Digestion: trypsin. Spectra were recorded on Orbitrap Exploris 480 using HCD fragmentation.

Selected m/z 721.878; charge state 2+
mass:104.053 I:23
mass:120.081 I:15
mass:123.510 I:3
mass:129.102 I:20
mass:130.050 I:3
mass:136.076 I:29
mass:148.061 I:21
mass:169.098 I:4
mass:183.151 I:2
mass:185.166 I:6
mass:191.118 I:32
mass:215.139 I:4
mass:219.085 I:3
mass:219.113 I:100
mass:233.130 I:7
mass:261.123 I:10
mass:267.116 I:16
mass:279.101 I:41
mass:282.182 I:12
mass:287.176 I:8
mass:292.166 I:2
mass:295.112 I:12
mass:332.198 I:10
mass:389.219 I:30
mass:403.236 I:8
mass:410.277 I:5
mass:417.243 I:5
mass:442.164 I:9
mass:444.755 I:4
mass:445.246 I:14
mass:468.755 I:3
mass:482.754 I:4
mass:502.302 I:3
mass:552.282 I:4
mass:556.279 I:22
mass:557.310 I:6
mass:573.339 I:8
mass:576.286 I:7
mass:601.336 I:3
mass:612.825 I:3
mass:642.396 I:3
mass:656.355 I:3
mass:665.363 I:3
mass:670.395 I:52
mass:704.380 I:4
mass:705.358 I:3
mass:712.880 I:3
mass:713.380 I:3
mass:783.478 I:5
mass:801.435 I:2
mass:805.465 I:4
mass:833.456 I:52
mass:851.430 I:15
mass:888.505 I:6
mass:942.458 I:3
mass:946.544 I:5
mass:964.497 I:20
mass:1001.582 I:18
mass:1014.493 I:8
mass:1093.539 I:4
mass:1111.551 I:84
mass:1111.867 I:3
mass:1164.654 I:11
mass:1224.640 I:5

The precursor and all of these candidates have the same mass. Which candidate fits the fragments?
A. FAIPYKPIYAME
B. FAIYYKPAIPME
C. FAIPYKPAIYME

Candidate C. Ion types: b and y; matched: 11 for A, 9 for B and 15 for C.

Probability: 99%
Ions assigned:
104.053	imm(M)
120.081	imm(F)
130.050	y1-H2O
136.076	imm(Y)
148.061	y1
169.098	int PA
191.118	a2
219.113	b2
233.130	int PY-CO
261.123	int PY
267.116	int YM-CO
279.101	y2
282.182	int AIP
292.166	int YK
295.112	int YM
332.198	b3
389.219	int PYK
410.277	int KPAI
442.164	y3
444.755	b8^2+
445.246	int AIPY
502.302	int IPYK
556.279	y9^2+
557.310	int PYKPA
576.286	int PAIYM
612.825	y10^2+
670.395	int PYKPAI
712.880	parent-H2O^2+
713.380	parent-H2O^2+ M+1
851.430	y7
888.505	b8
1001.582	b9
1014.493	y8
1093.539	y9-H2O
1111.551	y9
1164.654	b10
1224.640	y10